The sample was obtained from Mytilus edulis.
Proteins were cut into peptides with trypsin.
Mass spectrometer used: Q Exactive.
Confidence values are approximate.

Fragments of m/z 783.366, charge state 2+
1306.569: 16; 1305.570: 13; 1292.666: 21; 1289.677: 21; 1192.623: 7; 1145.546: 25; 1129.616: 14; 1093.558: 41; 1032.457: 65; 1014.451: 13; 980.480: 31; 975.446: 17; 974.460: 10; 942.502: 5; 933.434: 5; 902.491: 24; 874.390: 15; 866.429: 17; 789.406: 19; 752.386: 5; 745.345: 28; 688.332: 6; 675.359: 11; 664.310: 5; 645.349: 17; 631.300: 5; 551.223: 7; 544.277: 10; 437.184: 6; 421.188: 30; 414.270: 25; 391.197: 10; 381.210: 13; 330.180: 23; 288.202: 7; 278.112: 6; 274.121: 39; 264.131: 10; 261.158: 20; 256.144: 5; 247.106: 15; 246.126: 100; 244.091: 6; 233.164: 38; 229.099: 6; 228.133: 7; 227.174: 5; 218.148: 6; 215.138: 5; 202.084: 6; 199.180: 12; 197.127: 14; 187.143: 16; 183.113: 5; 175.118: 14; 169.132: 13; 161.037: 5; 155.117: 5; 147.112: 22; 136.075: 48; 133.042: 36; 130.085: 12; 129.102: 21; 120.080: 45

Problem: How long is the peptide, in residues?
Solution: Residue count: 14.

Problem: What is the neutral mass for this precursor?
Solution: The expression (m/z − 1.00728) × 2 evaluates to 1564.717 Da.

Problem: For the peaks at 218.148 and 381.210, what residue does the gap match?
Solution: They sit 163.062 apart, and that matches tyrosine (Y) (residue mass 163.063).

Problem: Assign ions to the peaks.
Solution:
- y1 +K, 147.11
- y2 +A, 218.15
- y3 +Y, 381.21
- y4 +Y, 544.28
- y5 +S, 631.30
- y6 +G, 688.33
- y7 +G, 745.35
- y8 +E, 874.39
- y9 +T, 975.45
- y10 +G, 1032.46
- y11 +L, 1145.55
- y12 +C[Carbamidomethyl], 1305.57
- b2 +FL, 261.16
- b3 +C[Carbamidomethyl], 421.19
- y1-H2O, 129.10
- y1-NH3, 130.09
- y10-H2O, 1014.45
- a2, 233.16
- int EGG, 244.09
- Imm-F, 120.08
- Imm-C(cam), 133.04
- Imm-Y, 136.08
- y12 isotope, 1306.57

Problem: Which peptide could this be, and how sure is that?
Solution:
* FLC[Carbamidomethyl]LGTEGGSYYAK - near certain, 99%
Further peaks fit a co-eluting peptide: C[Carbamidomethyl]IYNLLNSSSPAVK, 2+, precursor 783.40. Ions: b2 274.12, y4 414.27, b3 437.18, b4 551.22, b5 664.31, y7 675.36, y8 789.41, y9 902.49, y11 1129.62